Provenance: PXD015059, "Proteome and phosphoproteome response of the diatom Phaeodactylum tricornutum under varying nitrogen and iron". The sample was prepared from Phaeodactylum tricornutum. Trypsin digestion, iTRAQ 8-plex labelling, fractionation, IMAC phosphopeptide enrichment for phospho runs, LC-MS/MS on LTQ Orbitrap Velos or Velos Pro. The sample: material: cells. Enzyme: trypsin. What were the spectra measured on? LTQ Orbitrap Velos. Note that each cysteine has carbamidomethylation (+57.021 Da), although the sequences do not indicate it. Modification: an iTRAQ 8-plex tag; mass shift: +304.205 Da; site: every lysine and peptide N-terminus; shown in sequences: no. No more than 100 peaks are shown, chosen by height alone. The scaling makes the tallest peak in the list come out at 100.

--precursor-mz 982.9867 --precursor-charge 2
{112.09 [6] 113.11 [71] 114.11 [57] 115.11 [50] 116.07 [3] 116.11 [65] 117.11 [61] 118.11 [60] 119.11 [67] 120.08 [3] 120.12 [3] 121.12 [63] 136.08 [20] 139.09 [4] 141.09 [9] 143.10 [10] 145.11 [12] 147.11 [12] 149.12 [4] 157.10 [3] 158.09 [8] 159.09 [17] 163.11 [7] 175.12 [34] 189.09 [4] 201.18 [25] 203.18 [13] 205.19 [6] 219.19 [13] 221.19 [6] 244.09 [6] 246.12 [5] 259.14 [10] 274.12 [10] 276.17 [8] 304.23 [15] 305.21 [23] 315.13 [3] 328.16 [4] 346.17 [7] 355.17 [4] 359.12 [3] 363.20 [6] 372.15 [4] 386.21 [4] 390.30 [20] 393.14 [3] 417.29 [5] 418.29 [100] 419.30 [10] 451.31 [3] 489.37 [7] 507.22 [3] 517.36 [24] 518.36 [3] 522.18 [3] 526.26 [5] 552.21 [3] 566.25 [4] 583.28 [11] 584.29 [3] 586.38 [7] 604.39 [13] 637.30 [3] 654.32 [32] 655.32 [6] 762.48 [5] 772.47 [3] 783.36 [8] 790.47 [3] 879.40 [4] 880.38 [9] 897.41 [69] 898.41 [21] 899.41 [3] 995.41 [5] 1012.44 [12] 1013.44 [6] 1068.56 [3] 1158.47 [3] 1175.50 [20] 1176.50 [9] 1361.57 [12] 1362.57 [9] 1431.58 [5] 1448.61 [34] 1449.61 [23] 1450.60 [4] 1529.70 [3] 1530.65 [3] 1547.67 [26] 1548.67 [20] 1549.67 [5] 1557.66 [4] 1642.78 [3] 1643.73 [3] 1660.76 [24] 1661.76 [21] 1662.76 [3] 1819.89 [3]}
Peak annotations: {"175.12": "y1", "276.17": "y2", "363.20": "y3", "526.26": "y4", "583.28": "y5", "654.32": "y6", "783.36": "y7", "897.41": "y8", "1012.44": "y9", "1175.50": "y10", "1361.57": "y11", "1448.61": "y12", "1547.67": "y13", "418.29": "b1", "517.36": "b2", "604.39": "b3", "790.47": "b4", "1068.56": "b6", "158.09": "y1-NH3", "259.14": "y2-NH3", "346.17": "y3-NH3", "566.25": "y5-NH3", "637.30": "y6-NH3", "879.40": "y8-H2O", "880.38": "y8-NH3", "995.41": "y9-NH3", "1158.47": "y10-NH3", "1431.58": "y12-NH3", "1530.65": "y13-NH3", "586.38": "b3-H2O", "772.47": "b4-H2O", "390.30": "a1", "489.37": "a2", "762.48": "a4", "189.09": "internal ST", "244.09": "internal NE", "246.12": "internal SW-CO", "274.12": "internal SW", "315.13": "internal NEA", "359.12": "internal DNE", "372.15": "internal NEAG", "393.14": "internal YDN", "522.18": "internal YDNE", "552.21": "internal SWYD", "112.09": "Imm-R-NH3", "136.08": "Imm-Y", "159.09": "Imm-W", "305.21": "whole tag", "113.11": "reporter ion", "114.11": "reporter ion", "115.11": "reporter ion", "116.11": "reporter ion", "117.11": "reporter ion", "118.11": "reporter ion", "119.11": "reporter ion", "120.12": "reporter ion", "121.12": "reporter ion", "419.30": "b1+i", "518.36": "b2+i", "584.29": "y5+i", "655.32": "y6+i", "898.41": "y8+i", "899.41": "y8+2i", "1013.44": "y9+i", "1176.50": "y10+i", "1362.57": "y11+i", "1449.61": "y12+i", "1450.60": "y12+2i", "1548.67": "y13+i", "1549.67": "y13+2i"}
Interpretation: LVSWYDNEAGYSTR
Certainty: 0.99
Alternative assignments: n/a
Modified residues: only the fixed ones | Molecular formula: C81[13C]7H129N22[15N]O28 | Calculated mass: 1963.9583 Da | Bond coverage: 13 of 13 | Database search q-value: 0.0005 | From protein: Glyceraldehyde-3-phosphate dehydrogenase (GapC4, Q2TSX2) | Protein positions: 311-324 | Protein's organism: Phaeodactylum tricornutum